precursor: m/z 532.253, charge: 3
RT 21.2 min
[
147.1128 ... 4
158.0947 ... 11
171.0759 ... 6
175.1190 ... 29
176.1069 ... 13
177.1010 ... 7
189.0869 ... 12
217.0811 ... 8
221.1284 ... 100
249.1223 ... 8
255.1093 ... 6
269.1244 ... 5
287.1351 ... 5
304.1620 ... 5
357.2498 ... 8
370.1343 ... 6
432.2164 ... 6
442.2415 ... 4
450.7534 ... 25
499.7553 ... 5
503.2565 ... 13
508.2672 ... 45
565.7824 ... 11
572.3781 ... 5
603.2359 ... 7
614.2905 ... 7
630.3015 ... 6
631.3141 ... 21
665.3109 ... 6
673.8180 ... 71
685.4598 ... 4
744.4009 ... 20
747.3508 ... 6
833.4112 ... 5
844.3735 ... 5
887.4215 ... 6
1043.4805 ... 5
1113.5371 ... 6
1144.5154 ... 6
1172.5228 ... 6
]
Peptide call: TFSEDDRIQAQER - 99%
Formula: C65H103N21O26; Intensity explained: 81%; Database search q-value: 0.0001; Protein: Zuotin (MMYC01_206854, A0A175VZQ4); Position in protein: 58-70; Species: Madurella mycetomatis; Precursor neutral mass: 1593.737 Da; Order not shown by the fragments: none
Identified fragments:
| m/z | ion |
|---|---|
| 175.1190 | y1+ |
| 304.1620 | y2+ |
| 432.2164 | y3+ |
| 503.2565 | y4+ |
| 631.3141 | y5+ |
| 744.4009 | y6+ |
| 450.7534 | y7++ |
| 508.2672 | y8++ |
| 565.7824 | y9++ |
| 630.3015 | y10++ |
| 673.8180 | y11++ |
| 747.3508 | y12++ |
| 249.1223 | b2+ |
| 158.0947 | y1-NH3+ |
| 287.1351 | y2-NH3+ |
| 614.2905 | y5-NH3+ |
| 442.2415 | y7-NH3++ |
| 499.7553 | y8-NH3++ |
| 1113.5371 | y9-NH3+ |
| 665.3109 | y11-NH3++ |
| 221.1284 | a2+ |
| 189.0869 | int. SE-CO |
| 217.0811 | int. SE |

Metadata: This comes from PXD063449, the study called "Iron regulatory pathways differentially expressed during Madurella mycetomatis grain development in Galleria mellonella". Source organism: Madurella mycetomatis. The sample: strain: MM55; material: mycelia; treatment: iron limitation; time: 7 days; medium: iron-deplete yeast nitrogen base with glucose and glutamine, pH 6.5; extract: SDS lysate, FASP tryptic digest. Proteolysis was carried out with trypsin. Recorded with HCD fragmentation (instrument: Q Exactive).